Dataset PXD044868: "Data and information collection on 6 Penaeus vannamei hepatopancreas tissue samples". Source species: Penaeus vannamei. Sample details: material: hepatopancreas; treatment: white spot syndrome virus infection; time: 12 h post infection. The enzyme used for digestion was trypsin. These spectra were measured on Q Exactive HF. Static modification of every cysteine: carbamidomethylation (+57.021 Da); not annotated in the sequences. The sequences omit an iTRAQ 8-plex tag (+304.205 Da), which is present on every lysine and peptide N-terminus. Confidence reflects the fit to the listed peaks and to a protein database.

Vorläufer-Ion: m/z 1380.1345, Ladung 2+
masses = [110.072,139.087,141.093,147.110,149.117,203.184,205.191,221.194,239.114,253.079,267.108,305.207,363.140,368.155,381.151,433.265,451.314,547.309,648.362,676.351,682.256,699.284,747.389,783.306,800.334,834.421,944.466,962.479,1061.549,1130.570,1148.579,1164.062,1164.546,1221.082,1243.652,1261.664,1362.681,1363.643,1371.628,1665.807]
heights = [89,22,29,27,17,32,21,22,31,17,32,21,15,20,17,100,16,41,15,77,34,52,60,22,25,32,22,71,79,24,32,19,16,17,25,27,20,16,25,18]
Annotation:
m/z 699.28: y5
m/z 800.33: y6
m/z 433.27: b1
m/z 547.31: b2
m/z 676.35: b3
m/z 747.39: b4
m/z 834.42: b5
m/z 962.48: b6
m/z 1061.55: b7
m/z 1148.58: b8
m/z 1261.66: b9
m/z 1665.81: b13
m/z 1164.06: b18++
m/z 1221.08: b19++
m/z 682.26: y5-NH3
m/z 783.31: y6-NH3
m/z 944.47: b6-H2O
m/z 1130.57: b8-H2O
m/z 1243.65: b9-H2O
m/z 648.36: a3
m/z 1371.63: p-NH3++
m/z 239.11: internal TH
m/z 267.11: internal HE
m/z 363.14: internal HEN-H2O
m/z 368.16: internal THE
m/z 381.15: internal HEN
m/z 110.07: H immonium
Likeliest peptide: QNEASQVSITSTDFFTHENWN, probability 0.99
Elemental formula: C113[13C]7H175N32[15N]O42
Calculated monoisotopic mass: 2758.2778 Da
Matched intensity: 79%
Residues whose order the peaks leave open: T10-D13, H17-E18, W20-N21